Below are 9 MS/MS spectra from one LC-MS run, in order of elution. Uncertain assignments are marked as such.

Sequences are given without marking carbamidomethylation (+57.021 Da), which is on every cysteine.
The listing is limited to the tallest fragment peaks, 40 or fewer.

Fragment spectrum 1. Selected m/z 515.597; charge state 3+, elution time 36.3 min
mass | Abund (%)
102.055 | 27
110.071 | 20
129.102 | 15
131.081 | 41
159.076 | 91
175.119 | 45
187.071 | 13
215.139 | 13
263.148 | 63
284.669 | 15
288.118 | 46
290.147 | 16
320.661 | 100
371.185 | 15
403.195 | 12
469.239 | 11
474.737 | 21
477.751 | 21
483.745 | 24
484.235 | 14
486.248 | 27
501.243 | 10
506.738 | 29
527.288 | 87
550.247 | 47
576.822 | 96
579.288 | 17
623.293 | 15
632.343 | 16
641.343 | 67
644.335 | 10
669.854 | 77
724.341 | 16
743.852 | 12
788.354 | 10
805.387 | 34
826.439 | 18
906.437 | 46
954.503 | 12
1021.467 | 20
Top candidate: unassigned

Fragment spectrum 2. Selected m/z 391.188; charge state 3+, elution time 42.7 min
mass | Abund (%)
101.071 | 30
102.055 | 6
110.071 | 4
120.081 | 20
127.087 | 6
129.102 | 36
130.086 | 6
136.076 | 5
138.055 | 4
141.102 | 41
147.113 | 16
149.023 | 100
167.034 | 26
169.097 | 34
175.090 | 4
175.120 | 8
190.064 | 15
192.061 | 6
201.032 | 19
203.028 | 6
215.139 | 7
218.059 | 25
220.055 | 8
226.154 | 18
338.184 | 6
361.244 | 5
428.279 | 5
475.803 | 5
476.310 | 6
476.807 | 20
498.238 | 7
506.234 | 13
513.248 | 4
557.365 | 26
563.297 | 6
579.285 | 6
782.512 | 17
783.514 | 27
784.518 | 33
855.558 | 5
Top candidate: RFSDVNDYR - toss-up; alternatively PKAPDGEESNK - long shot
Different peptides fit this precursor.
Fragment matches under the best match: 120.08: Imm-F, 506.23: b_4, 175.12: y_1, 338.18: y_2, 136.08: Imm-Y

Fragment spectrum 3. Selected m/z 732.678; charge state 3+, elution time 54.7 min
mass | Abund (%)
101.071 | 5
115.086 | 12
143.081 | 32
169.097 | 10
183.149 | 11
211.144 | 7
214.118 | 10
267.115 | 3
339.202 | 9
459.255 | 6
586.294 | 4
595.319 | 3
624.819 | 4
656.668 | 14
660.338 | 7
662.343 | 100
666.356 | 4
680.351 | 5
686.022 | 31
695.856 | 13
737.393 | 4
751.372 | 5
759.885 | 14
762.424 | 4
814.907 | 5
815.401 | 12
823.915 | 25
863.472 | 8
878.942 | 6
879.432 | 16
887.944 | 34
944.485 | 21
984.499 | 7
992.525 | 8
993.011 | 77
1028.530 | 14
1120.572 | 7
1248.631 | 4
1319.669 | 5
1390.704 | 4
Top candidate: unknown
Part of the spectrum fits: AAAPLQQQAAQQETFRPQSK (3+), giving 143.08: b_2, 214.12: b_3, 459.26: y_4, 762.42: y_6, 863.47: y_7, 1120.57: y_9, 1248.63: y_10, 1319.67: y_11, 1390.70: y_12

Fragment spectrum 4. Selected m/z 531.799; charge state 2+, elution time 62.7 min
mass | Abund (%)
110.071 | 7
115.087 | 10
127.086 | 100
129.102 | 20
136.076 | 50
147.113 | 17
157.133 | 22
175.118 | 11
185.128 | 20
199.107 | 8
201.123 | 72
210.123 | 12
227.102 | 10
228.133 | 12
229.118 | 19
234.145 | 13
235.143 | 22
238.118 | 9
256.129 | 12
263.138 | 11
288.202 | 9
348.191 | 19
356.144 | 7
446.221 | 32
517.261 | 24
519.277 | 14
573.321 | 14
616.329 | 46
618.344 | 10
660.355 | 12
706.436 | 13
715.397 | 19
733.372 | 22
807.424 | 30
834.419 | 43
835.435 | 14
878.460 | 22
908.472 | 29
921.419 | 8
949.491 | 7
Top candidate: LAYVVAPDSK - very likely
Molecular formula: C49H79N11O15
Bond coverage: 8 of 9
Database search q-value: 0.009
Fragment matches: 136.08: Imm-Y, 616.33: y_6, 446.22: y_4, 517.26: y_5, 157.13: a_2, 878.46: y_8, 129.10: y_1-H2O, 185.13: b_2, 348.19: b_3, 715.40: y_7, 147.11: y_1, 234.15: y_2, 949.49: y_9
Apparently also in the isolation window: DLTDVATAEK (2+), giving 229.12: b_2, 519.28: y_5, 618.34: y_6, 733.37: y_7, 834.42: y_8

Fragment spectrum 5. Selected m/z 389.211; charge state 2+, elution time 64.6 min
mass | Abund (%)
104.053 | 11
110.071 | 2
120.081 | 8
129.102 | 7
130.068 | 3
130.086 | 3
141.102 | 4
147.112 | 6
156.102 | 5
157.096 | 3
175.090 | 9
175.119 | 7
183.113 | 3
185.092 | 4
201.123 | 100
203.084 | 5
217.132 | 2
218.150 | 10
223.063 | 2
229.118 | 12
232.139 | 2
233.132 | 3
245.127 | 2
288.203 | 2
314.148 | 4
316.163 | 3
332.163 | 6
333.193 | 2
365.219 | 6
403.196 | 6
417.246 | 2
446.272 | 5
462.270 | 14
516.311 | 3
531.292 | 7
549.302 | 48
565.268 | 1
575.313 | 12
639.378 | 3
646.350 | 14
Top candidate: DISPFAK - very likely
Molecular formula: C36H56N8O11
Bond coverage: 5 of 6
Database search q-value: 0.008
Fragment matches: 201.12: a_2, 549.30: y_5, 462.27: y_4, 229.12: b_2, 218.15: y_2, 120.08: Imm-F, 531.29: y_5-H2O, 129.10: y_1-H2O, 147.11: y_1, 365.22: y_3, 403.20: int SPFA, 185.09: int SP, 157.10: int SP-CO, 316.16: int PFA, 130.09: y_1-NH3, 245.13: int PF, 217.13: int PF-CO

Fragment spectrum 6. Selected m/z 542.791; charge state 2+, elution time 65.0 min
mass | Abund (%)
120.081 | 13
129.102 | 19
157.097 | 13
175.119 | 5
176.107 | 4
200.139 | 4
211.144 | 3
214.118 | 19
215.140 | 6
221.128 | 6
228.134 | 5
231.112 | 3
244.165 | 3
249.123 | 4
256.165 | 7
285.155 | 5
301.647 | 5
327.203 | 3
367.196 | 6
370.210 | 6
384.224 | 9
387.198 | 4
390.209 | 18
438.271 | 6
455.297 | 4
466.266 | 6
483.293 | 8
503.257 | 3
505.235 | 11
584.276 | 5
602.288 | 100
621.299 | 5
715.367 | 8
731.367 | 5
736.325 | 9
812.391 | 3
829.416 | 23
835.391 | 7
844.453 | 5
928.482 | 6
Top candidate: no peptide assigned

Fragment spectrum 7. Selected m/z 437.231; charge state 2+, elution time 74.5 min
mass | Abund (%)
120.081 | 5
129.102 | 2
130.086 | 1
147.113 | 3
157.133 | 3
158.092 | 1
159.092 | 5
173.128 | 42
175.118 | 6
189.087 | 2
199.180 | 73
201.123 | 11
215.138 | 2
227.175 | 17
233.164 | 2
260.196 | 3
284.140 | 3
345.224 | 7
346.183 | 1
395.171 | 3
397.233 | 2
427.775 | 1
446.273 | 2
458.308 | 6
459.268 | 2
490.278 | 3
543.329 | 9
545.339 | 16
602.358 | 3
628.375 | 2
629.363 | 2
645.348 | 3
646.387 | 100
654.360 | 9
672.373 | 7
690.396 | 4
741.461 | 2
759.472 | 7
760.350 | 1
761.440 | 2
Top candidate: LDWLNGR - likely
Fragment matches: 201.12: a_2, 175.12: y_1, 159.09: Imm-W, 645.35: y_5, 459.27: y_4, 346.18: y_3, 158.09: y_1-NH3

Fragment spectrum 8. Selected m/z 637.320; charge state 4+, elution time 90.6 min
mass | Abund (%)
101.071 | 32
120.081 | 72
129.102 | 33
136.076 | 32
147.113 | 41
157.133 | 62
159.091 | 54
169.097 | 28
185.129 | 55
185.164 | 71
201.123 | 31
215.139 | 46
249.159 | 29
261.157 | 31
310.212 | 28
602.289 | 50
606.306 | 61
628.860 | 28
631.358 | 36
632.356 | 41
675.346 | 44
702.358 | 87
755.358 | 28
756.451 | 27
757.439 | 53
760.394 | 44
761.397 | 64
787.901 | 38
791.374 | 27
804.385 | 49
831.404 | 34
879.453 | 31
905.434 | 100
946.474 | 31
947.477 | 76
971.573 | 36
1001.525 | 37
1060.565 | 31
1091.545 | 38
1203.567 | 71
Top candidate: SIHDAETGAASVPSYLAPTQAFANK - toss-up
Fragment matches: 947.48: y_9, 120.08: Imm-F, 761.40: y_7-H2O, 147.11: y_1, 129.10: y_1-H2O, 101.07: Imm-Q, 136.08: Imm-Y, 1060.57: y_10, 261.16: y_2, 201.12: b_2, 791.37: b_16-H2O++

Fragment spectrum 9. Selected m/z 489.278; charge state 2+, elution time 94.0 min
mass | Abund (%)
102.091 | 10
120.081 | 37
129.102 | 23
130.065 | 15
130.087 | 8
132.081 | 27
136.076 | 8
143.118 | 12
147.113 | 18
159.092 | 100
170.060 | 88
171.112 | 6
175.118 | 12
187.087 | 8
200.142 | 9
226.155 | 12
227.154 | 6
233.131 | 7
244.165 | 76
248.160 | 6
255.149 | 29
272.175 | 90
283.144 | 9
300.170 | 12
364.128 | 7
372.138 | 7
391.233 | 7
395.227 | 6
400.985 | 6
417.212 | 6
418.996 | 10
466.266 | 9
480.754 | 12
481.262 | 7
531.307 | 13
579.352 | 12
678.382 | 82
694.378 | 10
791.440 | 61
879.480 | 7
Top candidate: WIFSSIPK - very likely
Molecular formula: C49H72N10O11
Bond coverage: 3 of 7
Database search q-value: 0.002
Fragment matches: 159.09: Imm-W, 272.18: a_2, 678.38: y_6, 244.17: y_2, 120.08: Imm-F, 129.10: y_1-H2O, 147.11: y_1, 226.16: y_2-H2O, 300.17: b_2, 130.09: y_1-NH3
Apparently also in the isolation window: WPDIAFTK (2+), giving 248.16: y_2, 395.23: y_3, 466.27: y_4, 579.35: y_5, 694.38: y_6

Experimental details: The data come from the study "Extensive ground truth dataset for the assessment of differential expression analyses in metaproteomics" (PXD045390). Proteolytic enzyme: trypsin. Setup: Orbitrap Exploris 480, HCD.